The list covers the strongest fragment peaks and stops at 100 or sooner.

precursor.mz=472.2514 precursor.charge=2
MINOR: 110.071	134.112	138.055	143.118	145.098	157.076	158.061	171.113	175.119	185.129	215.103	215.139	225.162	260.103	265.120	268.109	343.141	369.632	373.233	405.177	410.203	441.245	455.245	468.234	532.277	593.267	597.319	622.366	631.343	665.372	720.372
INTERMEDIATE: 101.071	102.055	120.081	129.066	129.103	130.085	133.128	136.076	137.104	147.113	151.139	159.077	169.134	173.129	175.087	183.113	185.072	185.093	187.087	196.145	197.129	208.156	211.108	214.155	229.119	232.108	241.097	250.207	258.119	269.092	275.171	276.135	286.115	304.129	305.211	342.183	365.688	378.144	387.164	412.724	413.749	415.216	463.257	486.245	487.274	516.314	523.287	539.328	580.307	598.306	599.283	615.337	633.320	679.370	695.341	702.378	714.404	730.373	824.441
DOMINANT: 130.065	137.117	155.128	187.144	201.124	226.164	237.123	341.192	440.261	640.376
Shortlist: {"TYVGAM[+15.9949]PGK[+4.0251]": "50%", "none of these": "50%"}
Assignments:
133.128	y1-18
134.112	y1-17
136.076	immonium Y
151.139	y1
208.156	y2
237.123	a2
265.120	b2
305.211	y3
523.287	y5
580.307	y6
679.370	y7

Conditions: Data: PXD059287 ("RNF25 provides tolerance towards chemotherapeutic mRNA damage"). Species: Homo sapiens. SILAC HAP1 lysates (RIPA, 500 mM NaCl, sonication) pooled 1:1:1, acetone precipitated, trypsin digested; diGly antibody or TiO2 enrichment, SCX fractionation, StageTips; nanoLC C18 55 cm, DDA top15 HCD on Orbitrap. Enzymatic digestion was performed using trypsin. The fragmentation method was HCD, and the measurements were made on Q Exactive Plus.